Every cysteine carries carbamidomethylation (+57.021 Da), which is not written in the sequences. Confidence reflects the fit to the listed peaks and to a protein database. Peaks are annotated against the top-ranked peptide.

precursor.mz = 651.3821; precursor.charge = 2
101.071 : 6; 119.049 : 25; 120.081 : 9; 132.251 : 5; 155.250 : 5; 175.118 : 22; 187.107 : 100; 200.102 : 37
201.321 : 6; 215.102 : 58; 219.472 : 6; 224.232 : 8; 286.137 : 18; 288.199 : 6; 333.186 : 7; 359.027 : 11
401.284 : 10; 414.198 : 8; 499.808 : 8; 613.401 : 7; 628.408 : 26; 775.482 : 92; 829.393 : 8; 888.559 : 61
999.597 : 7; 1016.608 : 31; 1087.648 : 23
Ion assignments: y1 175.118, y2 288.199, y3 401.284, y5 628.408, y6 775.482, y7 888.559, y8 1016.608, y9 1087.648, b2 215.102, b3 286.137, b4 414.198, y8-NH3 999.597, a2 187.107, internal AQ 200.102, Imm-Q 101.071, Imm-F 120.081
Candidate peptides:
* DVAQIFNILLR [99%]
Modified residues: none
Formula: C60H100N16O16
Calculated monoisotopic mass: 1300.7503 Da
Error: -0.5 ppm
Matched intensity: 84%
Backbone bonds with an ion: 8 of 10
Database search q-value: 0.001
Protein's organism: Dictyostelium discoideum
Precursor neutral mass: 1300.750 Da

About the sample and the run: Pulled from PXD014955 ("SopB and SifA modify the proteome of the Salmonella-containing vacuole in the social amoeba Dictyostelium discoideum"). Organisms in this study: Dictyostelium discoideum and Salmonella enterica subsp. enterica serovar Typhimurium str. 14028S. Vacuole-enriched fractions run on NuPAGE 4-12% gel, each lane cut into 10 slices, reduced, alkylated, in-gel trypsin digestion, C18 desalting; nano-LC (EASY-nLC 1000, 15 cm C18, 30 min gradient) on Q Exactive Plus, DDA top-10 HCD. Recorded for this sample: fraction: gel slice 7. Cleavage enzyme: trypsin. Fragmentation type: HCD.